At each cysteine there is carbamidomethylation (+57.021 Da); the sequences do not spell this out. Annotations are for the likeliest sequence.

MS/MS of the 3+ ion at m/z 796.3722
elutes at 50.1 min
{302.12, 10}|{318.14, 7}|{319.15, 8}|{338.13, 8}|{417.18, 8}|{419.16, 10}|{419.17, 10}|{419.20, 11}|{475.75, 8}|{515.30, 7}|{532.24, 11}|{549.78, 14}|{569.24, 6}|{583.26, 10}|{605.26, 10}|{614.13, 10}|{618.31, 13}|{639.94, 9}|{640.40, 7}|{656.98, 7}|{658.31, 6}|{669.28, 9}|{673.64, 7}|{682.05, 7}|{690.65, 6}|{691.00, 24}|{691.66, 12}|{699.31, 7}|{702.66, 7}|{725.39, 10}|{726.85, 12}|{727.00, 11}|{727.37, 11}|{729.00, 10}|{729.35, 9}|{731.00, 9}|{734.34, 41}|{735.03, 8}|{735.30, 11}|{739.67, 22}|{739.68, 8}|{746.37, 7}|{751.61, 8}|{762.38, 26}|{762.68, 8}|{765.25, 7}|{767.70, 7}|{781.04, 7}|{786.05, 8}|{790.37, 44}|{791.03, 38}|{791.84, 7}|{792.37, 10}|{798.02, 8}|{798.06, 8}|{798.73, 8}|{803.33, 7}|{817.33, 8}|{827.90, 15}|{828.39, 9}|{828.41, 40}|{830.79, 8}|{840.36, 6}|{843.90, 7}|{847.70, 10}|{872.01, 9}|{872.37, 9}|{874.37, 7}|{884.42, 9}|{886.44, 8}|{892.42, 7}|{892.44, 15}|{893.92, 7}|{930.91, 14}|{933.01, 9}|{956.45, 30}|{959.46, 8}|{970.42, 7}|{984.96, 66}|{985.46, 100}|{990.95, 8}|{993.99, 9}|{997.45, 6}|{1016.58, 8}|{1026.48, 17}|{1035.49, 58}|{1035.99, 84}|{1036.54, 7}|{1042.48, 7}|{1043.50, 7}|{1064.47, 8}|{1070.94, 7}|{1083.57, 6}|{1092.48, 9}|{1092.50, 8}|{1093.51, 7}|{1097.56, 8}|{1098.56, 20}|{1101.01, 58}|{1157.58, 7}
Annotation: y(6) at 725.39, y(10) at 1097.56, y(13)++ at 726.85, y(14)++ at 762.38, y(15)++ at 827.90, y(17)++ at 956.45, y(18)++ at 984.96, y(19)++ at 1035.49, y(20)++ at 1101.01, y(20)+++ at 734.34, b(3) at 318.14, b(4) at 419.20, b(6) at 605.26, b(20)++ at 1042.48, y(19)-H2O++ at 1026.48, y(20)-NH3++ at 1092.50, parent-H2O+++ at 790.37, MTGE internal at 419.16, y(18)++ iso1 at 985.46, y(19)++ iso1 at 1035.99
Interpretation: SVMTGEQMAAFHPSSTPNPLER
Reliability: 0.99
Modified residues: none; Molecular formula: C101H159N29O34S2; Theoretical neutral mass: 2386.1046 Da; Error: -4.1 ppm; Explained intensity: 45%; Bonds covered: 11 of 21; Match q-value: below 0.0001; Protein match: Rho GTPase-activating protein 25 (ARHGAP25, P42331); Location: 25-46; Neutral mass: 2386.095 Da; Order taken from the database: S1-V2, A10-H12, P13-T16, P17-L20, E21-R22

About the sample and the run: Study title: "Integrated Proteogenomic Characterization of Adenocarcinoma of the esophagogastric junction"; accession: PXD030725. Species of origin: Homo sapiens. Protein cleavage by trypsin. Spectra from autoflex.